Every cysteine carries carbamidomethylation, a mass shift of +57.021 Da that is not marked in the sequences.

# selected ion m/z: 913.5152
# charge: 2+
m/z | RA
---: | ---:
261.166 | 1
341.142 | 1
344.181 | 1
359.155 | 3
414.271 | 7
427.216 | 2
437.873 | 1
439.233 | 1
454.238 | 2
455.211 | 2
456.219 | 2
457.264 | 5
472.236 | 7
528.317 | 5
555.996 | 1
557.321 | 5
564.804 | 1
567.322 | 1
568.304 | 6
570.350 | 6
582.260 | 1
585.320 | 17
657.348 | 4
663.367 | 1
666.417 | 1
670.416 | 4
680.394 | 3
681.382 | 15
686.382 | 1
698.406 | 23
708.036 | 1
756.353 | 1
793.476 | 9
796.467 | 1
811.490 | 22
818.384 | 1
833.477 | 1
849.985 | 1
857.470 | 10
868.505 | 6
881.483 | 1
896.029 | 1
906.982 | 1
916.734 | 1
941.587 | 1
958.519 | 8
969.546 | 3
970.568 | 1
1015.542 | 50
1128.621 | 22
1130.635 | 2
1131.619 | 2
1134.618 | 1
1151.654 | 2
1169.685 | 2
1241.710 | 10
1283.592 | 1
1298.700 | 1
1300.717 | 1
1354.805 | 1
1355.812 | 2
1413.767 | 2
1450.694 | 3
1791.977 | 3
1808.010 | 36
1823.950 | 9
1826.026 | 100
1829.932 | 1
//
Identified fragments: 341.142 is b3-H2O; 344.181 is internal TEL; 359.155 is b3; 414.271 is y4; 454.238 is b4-H2O; 455.211 is b4-NH3; 457.264 is internal TELL; 472.236 is b4; 528.317 is y5; 567.322 is b5-H2O; 568.304 is b5-NH3; 585.320 is b5; 657.348 is y6; 670.416 is a6; 680.394 is b6-H2O; 681.382 is b6-NH3; 698.406 is b6; 793.476 is b7-H2O; 811.490 is b7; 857.470 is y7; 868.505 is b8; 958.519 is y8; 969.546 is b9; 1015.542 is y9; 1128.621 is y10; 1151.654 is b10-H2O; 1169.685 is b10; 1241.710 is y11; 1298.700 is b11; 1354.805 is y12; 1355.812 is y12 13C; 1826.026 is p
Proposed peptides: {"QTELLLLGTK[+72.0211]ENPGLK": "high"}
Calculated mass: 1825.0197 Da; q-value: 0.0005; Protein's organism: Mus musculus; Stretches of unproven order: Q1-E3, P13-K16

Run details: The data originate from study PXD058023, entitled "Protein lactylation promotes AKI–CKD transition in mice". Sample: Mus musculus. Conditions of this sample: material: kidney. The sample was digested using trypsin. Instrument for these spectra: timsTOF Pro. Where isotope peaks gave a fragment's charge, it was converted to its singly charged m/z.